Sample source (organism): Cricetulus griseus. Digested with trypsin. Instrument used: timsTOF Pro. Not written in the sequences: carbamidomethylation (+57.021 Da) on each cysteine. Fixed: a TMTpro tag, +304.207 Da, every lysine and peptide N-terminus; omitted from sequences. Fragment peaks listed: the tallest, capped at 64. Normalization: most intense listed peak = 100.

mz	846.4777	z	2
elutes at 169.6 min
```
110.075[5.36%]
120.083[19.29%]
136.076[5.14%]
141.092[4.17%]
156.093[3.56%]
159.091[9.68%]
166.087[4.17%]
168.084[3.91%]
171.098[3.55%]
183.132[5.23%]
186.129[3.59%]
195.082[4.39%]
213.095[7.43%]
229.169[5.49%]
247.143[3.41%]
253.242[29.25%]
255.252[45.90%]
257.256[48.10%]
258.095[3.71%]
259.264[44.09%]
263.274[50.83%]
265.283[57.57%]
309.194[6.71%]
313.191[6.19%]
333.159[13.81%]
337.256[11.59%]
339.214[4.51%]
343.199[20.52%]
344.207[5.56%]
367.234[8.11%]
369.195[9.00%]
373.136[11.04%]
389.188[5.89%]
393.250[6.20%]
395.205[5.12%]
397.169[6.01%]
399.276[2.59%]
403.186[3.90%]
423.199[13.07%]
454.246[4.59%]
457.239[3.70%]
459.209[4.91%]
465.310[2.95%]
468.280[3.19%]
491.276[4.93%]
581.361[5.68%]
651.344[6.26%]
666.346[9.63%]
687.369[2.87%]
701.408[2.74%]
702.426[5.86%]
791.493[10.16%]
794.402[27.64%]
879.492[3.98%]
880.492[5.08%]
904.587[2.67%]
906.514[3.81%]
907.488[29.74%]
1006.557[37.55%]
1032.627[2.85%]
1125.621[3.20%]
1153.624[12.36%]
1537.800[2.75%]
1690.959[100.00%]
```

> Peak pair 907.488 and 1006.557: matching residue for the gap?
The gap comes to 99.069. The residue that fits is valine (V), residue mass 99.068.

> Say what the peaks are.
b6+ = 1006.557, b5+ = 907.488, b4+ = 794.402, y3+ = 343.199, imm F = 120.083, b7+ = 1153.624, b3+ = 666.346, a5+ = 879.492

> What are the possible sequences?
TMEQIVFPVPNI
Probability: 0.90

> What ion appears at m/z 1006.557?
The ion at m/z 1006.557 is b6+, corresponding to the first 6 residues (TMEQIV), charge 1+.

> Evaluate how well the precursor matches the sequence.
Compared with the calculated m/z (846.4717), the error amounts to +7.1 ppm.

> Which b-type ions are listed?
b3, b4, b5, b6 and b7.

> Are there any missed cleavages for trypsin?
No, none.